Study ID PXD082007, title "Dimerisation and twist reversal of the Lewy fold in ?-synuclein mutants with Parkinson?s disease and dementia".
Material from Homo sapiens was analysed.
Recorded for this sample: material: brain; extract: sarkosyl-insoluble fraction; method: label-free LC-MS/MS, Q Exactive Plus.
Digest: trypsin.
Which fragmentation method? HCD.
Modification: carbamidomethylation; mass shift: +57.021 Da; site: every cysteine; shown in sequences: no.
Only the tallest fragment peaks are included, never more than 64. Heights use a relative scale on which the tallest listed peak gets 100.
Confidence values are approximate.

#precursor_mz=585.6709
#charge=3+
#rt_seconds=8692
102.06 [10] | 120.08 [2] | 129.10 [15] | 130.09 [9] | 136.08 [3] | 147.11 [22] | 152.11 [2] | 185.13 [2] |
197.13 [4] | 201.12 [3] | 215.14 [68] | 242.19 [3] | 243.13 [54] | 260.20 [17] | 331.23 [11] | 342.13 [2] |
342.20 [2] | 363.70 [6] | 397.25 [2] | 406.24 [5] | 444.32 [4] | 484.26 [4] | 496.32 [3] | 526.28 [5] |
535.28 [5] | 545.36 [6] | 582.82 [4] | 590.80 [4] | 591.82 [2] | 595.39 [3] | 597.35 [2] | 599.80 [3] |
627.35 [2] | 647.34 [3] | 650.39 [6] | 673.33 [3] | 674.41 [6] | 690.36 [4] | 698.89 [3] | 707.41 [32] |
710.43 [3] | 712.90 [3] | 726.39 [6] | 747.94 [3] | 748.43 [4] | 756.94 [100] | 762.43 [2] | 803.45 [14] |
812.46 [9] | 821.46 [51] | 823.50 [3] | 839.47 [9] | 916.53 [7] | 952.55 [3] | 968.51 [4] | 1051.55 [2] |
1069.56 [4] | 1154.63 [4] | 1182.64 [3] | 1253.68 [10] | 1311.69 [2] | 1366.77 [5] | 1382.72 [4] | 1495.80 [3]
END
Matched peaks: 756.94 -> y13++, 215.14 -> a2, 243.13 -> b2, 821.46 -> y14++, 707.41 -> y12++, 147.11 -> y1, 260.20 -> y2, 129.10 -> y1-H2O, 803.45 -> y7, 331.23 -> y3, 102.06 -> imm. E, 839.47 -> b7, 812.46 -> y14-H2O++, 130.09 -> y1-NH3, 916.53 -> y8, 363.70 -> b6++, 726.39 -> b6, 650.39 -> y11++, 674.41 -> y6, 545.36 -> y5, 748.43 -> y13-NH3++, 444.32 -> y4, 484.26 -> internal VNNR, 747.94 -> y13-H2O++, 242.19 -> y2-H2O, 952.55 -> b8, 647.34 -> b11-H2O++, 698.89 -> y12-NH3++, 1495.80 -> b13, 1311.69 -> b11, 342.20 -> b3, 185.13 -> internal LA
Leading candidate: LEVNNRIIEETLALK, probability 99%
Molecular formula: C77H135N21O25
Calculated monoisotopic mass: 1753.9938 Da
Mass error: -1.7 ppm
Backbone bonds with an ion: 13 of 14
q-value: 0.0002
Protein's organism: Homo sapiens
Measured neutral mass: 1753.991 Da
Order not shown by the fragments: N5-R6